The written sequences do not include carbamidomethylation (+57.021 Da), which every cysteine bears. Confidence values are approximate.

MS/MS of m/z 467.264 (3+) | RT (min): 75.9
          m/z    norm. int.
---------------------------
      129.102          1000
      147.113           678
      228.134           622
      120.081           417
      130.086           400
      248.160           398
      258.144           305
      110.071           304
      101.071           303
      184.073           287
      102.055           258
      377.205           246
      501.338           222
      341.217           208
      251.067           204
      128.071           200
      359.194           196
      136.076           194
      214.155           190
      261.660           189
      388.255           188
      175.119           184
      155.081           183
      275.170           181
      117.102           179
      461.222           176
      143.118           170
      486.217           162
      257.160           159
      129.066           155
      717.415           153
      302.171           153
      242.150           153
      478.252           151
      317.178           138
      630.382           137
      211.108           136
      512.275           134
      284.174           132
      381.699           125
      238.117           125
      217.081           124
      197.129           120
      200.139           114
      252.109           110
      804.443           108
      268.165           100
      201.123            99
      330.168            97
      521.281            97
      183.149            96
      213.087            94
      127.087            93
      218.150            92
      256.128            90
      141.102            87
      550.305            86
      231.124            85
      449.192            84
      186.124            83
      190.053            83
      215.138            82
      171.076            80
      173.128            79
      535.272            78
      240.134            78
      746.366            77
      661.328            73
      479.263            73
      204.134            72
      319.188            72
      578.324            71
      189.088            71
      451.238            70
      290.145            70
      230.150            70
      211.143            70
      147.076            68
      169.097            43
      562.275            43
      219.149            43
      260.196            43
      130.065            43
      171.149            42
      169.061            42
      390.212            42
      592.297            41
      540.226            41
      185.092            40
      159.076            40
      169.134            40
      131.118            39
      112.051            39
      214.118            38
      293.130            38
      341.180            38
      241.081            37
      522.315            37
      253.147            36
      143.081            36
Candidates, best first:
- VQLPGTSSELLQK 0.99
Elemental formula: C61H106N16O21 | Theoretical neutral mass: 1398.7718 Da | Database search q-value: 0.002 | Species: Chlorella vulgaris | Precursor neutral mass: 1398.770 Da
Peak identities:
147.113: y1
275.170: y2
388.255: y3
501.338: y4
630.382: y5
717.415: y6
804.443: y7
228.134: b2
341.217: b3
129.102: y1-H2O
130.086: y1-NH3
257.160: y2-H2O
258.144: y2-NH3
521.281: y10-H2O^2
211.108: b2-NH3
578.324: b6-H2O
200.139: a2
238.117: internal PGT-H2O
256.128: internal PGT
268.165: internal LPG
330.168: internal SEL
101.071: Q immonium
102.055: E immonium

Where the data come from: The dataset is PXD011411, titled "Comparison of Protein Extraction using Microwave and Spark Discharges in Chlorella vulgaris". Taxonomy: Chlorella vulgaris. Recorded for this sample: material: whole cells; treatment: spark discharge; extract: pellet; time: directly processed. Peptides were produced with trypsin as the protease. Spectra from Q Exactive, fragmentation method HCD.